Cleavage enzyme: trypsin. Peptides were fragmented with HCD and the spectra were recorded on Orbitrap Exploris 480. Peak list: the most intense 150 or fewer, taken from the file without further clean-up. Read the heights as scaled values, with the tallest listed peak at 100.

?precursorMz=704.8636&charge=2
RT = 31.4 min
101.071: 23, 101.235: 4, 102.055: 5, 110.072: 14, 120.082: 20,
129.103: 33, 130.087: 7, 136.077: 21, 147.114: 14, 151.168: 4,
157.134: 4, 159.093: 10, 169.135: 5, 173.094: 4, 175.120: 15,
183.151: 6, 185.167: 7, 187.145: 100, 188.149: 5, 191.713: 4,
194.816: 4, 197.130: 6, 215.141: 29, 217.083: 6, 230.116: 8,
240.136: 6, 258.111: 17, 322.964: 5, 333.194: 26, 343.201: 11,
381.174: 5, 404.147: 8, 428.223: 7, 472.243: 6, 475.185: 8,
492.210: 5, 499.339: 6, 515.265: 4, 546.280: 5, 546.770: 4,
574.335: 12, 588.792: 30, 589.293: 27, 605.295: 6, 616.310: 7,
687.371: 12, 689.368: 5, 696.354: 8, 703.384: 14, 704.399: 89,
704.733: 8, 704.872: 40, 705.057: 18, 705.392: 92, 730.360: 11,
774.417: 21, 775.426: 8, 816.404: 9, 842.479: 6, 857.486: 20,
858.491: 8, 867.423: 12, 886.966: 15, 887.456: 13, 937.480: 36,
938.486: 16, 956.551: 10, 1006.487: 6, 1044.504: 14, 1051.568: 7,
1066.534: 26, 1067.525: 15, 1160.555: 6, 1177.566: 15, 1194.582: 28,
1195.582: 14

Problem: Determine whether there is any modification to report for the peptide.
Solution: Nope.

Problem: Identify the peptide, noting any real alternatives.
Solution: TIQEYAEQIWK - confident, 99%

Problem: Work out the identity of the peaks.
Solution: 147.114 is y1 | 333.194 is y2 | 574.335 is y4 | 774.417 is y6 | 937.480 is y7 | 1066.534 is y8 | 1194.582 is y9 | 215.141 is b2 | 343.201 is b3 | 472.243 is b4 | 129.103 is y1-H2O | 130.087 is y1-NH3 | 1177.566 is y9-NH3 | 588.792 is y9-H2O(2+) | 197.130 is b2-H2O | 187.145 is a2 | 696.354 is parent-NH3(2+) | 230.116 is internal QE-CO | 258.111 is internal QE | 492.210 is internal QEYA | 101.071 is Q immonium | 102.055 is E immonium | 136.077 is Y immonium | 159.093 is W immonium | 188.149 is a2 isotope | 589.293 is y9-H2O(2+) isotope | 775.426 is y6 isotope | 938.486 is y7 isotope | 1195.582 is y9 isotope

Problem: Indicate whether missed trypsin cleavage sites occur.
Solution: None were missed.

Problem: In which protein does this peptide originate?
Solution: Alpha-1,4 glucan phosphorylase (DEACI_0807, A0A8S0WQQ2), residues 791 to 801.

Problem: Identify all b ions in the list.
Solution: b2, b3 and b4.